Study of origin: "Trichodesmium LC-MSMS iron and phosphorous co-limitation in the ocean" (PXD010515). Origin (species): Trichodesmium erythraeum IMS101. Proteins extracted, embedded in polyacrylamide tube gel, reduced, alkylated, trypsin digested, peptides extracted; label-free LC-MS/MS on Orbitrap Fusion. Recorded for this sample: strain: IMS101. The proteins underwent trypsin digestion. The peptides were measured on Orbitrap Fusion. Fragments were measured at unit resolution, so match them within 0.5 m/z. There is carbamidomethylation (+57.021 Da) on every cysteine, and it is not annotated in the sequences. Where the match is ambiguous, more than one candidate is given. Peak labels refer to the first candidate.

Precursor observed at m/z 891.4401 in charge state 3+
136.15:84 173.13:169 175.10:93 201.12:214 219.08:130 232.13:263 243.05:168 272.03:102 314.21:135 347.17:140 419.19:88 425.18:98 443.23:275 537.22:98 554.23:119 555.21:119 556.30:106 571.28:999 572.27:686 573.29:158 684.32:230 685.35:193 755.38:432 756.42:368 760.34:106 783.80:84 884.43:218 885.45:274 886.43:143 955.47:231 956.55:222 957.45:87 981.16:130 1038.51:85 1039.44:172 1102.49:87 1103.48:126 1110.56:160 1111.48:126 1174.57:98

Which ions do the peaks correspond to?
175.10: y(1)
232.13: y(2)
571.28: y(5)
684.32: y(6)
755.38: y(7)
884.43: y(8)
955.47: y(9)
1102.49: y(10)
201.12: b(2)
314.21: b(3)
443.23: b(4)
760.34: b(7)
554.23: y(5)-NH3
425.18: b(4)-H2O
173.13: a(2)
885.45: p-H2O³⁺
136.15: imm(Y)

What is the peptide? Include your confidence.
SILEIGM(ox)FTGYSALAM(ox)AEALPQNGR
P(correct): 0.99

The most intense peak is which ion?
The ion y(5) accounts for m/z 571.28: the last 5 residues (PQNGR), charge 1+.

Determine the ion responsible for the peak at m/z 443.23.
At m/z 443.23 the ion is b(4), which denotes the first 4 residues (SILE), charge 1+.

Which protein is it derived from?
Caffeoyl-CoA O-methyltransferase (Tery_2976, Q110E0), residues 118 to 142.